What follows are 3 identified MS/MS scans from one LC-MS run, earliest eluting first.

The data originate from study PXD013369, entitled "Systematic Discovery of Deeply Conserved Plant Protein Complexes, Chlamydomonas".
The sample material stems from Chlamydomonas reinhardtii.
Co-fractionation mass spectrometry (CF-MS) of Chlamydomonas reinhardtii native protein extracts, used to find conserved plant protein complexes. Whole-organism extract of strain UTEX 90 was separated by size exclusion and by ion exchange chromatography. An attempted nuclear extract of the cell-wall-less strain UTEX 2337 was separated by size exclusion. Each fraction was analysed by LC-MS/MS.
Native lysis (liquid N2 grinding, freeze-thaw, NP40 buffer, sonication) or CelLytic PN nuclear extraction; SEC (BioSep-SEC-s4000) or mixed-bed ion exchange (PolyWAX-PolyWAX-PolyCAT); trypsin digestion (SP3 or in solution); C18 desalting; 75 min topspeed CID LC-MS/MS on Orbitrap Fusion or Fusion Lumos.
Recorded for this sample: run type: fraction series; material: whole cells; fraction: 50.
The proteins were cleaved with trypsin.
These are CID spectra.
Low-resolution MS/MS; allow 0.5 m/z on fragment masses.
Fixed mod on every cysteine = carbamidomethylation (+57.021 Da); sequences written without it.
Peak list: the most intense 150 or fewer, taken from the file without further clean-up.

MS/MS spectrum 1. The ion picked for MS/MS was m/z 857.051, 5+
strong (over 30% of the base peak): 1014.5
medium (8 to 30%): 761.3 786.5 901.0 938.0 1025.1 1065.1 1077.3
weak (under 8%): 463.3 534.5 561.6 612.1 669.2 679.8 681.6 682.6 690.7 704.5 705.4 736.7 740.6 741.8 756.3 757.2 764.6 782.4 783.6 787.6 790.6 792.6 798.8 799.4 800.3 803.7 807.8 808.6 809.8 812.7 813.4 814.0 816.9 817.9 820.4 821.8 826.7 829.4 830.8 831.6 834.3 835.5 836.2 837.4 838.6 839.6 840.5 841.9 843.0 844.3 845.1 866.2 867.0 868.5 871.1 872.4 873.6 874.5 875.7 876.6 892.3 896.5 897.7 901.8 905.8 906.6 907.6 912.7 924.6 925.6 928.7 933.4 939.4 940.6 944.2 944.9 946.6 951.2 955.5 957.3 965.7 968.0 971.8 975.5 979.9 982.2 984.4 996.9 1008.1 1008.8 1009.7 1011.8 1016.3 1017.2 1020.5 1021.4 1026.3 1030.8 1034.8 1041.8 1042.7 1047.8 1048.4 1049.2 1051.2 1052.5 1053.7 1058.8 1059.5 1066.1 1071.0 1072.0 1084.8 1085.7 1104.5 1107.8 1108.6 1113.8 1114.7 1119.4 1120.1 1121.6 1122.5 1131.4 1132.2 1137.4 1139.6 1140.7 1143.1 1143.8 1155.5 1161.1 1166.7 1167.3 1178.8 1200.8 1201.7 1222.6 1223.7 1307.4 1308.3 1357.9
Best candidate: ALYDAFTAAQSTPLDTPTAHFAELLLLAVEHVPVSPHAHK isolated at M+2
How sure: 0.90
Modifications: none
Ion assignments: b(5) 534.5; y(14)^2 761.3; b(7) 782.4; b(7)+i 783.6; b(8)-H2O 835.5; y(8) 872.4; b(9) 924.6; b(9)+i 925.6; y(26)-H2O^3 938.0; b(10) 1052.5; b(10)+i 1053.7

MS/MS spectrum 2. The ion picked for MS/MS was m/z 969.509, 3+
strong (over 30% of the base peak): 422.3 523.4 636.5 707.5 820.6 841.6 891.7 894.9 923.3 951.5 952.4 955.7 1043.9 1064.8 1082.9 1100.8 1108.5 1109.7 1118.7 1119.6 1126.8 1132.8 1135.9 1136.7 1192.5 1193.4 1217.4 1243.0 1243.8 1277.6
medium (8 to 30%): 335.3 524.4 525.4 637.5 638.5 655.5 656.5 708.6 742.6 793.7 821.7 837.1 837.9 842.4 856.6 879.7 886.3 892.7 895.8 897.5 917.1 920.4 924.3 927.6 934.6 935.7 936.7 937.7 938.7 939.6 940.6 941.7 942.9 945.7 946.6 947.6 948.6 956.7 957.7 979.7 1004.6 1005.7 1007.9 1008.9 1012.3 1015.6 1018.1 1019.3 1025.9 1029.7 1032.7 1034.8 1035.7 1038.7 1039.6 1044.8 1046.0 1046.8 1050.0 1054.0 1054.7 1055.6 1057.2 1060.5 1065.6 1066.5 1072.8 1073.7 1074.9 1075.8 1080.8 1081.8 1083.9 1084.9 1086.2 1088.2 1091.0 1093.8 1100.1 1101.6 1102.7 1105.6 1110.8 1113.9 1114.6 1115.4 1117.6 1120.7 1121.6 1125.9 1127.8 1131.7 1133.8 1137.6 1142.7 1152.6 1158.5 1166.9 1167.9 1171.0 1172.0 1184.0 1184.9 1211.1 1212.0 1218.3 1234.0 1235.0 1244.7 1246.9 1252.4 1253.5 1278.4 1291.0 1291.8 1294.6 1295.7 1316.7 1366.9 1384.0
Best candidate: NVLSAGISGGVYPTEQSIGALALAITSCR isolated at M+1
How sure: 0.85
Competing matches: something else (0.15)
Modifications: only the fixed ones
Ion assignments: y(2) 335.3; y(3) 422.3; y(4) 523.4; y(4)+i 524.4; b(6)-NH3 525.4; y(5) 636.5; b(7) 655.5; y(6) 707.5; y(6)+i 708.6; b(8) 742.6; y(7) 820.6; y(7)+i 821.7; b(10) 856.6; y(8) 891.7; y(8)+i 892.7; y(17)^2 894.9; b(11)-H2O 937.7; b(20)^2 951.5; b(11) 955.7; b(11)+i 956.7; y(9) 1004.6; y(19)^2 1025.9; b(22)^2 1043.9; y(21)^2 1082.9; b(12) 1118.7; b(12)+i 1119.6; y(11) 1132.8; y(11)+i 1133.8; b(24)^2 1135.9; b(25)^2 1192.5; b(26)^2 1243.0; y(25)^2 1246.9; b(27)-H2O^2 1277.6

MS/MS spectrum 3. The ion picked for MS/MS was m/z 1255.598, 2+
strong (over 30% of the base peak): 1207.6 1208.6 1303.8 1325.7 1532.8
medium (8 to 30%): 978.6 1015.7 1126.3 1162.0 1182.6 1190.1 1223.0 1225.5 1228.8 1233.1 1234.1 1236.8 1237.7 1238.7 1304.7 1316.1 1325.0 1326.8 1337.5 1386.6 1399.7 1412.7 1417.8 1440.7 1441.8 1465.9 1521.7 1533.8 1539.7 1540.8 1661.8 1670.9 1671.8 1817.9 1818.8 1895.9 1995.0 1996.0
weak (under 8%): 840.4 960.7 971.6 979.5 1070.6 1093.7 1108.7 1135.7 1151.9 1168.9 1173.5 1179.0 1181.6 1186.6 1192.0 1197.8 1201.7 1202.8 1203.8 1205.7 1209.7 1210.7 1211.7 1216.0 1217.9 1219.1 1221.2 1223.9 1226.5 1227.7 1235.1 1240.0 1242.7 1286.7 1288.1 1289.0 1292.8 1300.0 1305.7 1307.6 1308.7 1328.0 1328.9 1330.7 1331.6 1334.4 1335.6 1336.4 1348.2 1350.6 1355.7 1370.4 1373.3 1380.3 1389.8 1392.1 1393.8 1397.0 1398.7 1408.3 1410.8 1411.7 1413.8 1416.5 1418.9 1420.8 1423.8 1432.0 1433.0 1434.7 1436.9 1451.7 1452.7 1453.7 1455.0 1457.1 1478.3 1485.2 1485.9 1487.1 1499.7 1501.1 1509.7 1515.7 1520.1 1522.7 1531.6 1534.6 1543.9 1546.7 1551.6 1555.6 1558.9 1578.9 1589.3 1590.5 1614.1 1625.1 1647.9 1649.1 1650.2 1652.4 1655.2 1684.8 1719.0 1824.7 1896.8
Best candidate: MGYEVLFMVDPIDEYAVQQLK + a sodium ion in place of a proton (+21.982 Da) (site open)
How sure: 0.90
Ion assignments: b(7) 840.4; b(8) 971.6; y(8) 978.6; y(8)+i 979.5; y(17)^2 1015.7; b(9) 1070.6; y(9) 1093.7; y(20)^2 1190.1; b(10) 1207.6; b(10)+i 1208.6; y(11) 1303.8; y(11)+i 1304.7; b(12)-H2O 1399.7; b(12) 1417.8; b(12)+i 1418.9; y(12) 1440.7; y(12)+i 1441.8; b(13) 1532.8; b(13)+i 1533.8; y(13) 1539.7; y(13)+i 1540.8; b(14) 1661.8; y(14) 1670.9; y(14)+i 1671.8; y(15) 1817.9; y(15)+i 1818.8; b(16) 1895.9; b(16)+i 1896.8; b(17) 1995.0; b(17)+i 1996.0